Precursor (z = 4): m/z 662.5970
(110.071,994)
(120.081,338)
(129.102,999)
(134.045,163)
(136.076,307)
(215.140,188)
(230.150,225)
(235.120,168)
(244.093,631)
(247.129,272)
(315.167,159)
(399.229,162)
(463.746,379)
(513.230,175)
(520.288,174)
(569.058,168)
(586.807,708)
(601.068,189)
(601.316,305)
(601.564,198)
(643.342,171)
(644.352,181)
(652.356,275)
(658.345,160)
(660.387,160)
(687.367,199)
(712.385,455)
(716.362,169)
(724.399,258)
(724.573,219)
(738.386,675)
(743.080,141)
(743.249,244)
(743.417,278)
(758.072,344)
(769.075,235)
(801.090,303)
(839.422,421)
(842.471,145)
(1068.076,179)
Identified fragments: 110.071 (immonium H), 134.045 (y1), 136.076 (immonium Y), 230.150 (internal-TK), 235.120 (internal-PH), 244.093 (b3), 247.129 (y2), 513.230 (y4), 586.807 (y9²⁺), 643.342 (b7), 652.356 (b13²⁺), 658.345 (precursor-NH3⁴⁺), 712.385 (b20³⁺), 738.386 (b15²⁺), 758.072 (b21³⁺), 769.075 (y20³⁺), 801.090 (b22³⁺), 839.422 (y14²⁺), 842.471 (b9), 1068.076 (b20²⁺)
Candidates:
1. GDAVTKAAKQPHVGDYRQLVHELD | fairly confident, 90%
Modified residues: none | Error: +2.8 ppm | Share of listed intensity explained: 58% | Cleavages seen: 11 of 23 | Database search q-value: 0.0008 | Organism: Homo sapiens | Precursor neutral mass: 2646.359 Da | Residues the ladder does not order: G1-A3, T5-A7, A8-K9, P11-V13, G14-D15, Y16-V20

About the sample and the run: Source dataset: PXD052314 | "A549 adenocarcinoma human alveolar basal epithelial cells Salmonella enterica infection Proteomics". Species listed for the study: Escherichia coli and Homo sapiens. Conditions of this sample: strain: A549; material: cells. No digest: the peptides were measured without adding a protease. MS/MS on Orbitrap Exploris 480, fragmentation by HCD.